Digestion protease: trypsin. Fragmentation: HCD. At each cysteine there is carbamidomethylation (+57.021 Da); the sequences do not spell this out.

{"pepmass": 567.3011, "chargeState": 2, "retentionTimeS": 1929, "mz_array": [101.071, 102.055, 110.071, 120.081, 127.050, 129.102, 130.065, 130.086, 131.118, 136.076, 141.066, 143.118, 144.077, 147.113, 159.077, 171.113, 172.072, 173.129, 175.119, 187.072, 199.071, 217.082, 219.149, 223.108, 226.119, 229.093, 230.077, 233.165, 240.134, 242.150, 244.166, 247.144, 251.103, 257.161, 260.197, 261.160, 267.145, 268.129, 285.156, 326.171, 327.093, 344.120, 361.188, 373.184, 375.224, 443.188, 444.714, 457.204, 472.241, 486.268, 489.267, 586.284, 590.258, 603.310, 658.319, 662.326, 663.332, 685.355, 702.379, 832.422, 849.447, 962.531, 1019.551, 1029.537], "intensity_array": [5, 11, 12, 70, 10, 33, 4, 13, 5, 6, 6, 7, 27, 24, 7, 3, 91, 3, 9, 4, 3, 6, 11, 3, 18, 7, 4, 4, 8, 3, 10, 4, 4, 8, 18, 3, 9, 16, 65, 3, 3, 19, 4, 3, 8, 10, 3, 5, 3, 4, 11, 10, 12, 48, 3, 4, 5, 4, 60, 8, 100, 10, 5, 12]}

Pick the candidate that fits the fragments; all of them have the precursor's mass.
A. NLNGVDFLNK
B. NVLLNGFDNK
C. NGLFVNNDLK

Choice C, NGLFVNNDLK.

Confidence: very strong, 99%
Annotation: immonium F 120.081; y1-H2O 129.102; y1-NH3 130.086; GL-CO internal 143.118; a2 144.077; y1 147.113; GL internal 171.113; b2 172.072; FV-CO internal 219.149; NN internal 229.093; ND internal 230.077; LF-CO internal 233.165; FV internal 247.144; a3 257.161; y2 260.197; LF internal 261.160; b3-H2O 267.145; b3-NH3 268.129; b3 285.156; NND internal 344.120; FVN internal 361.188; y3 375.224; VNND internal 443.188; NNDL internal 457.204; y4-NH3 472.241; y4 489.267; y5-NH3 586.284; y5 603.310; y6-NH3 685.355; y6 702.379; y7-NH3 832.422; y7 849.447; y8 962.531; y9 1019.551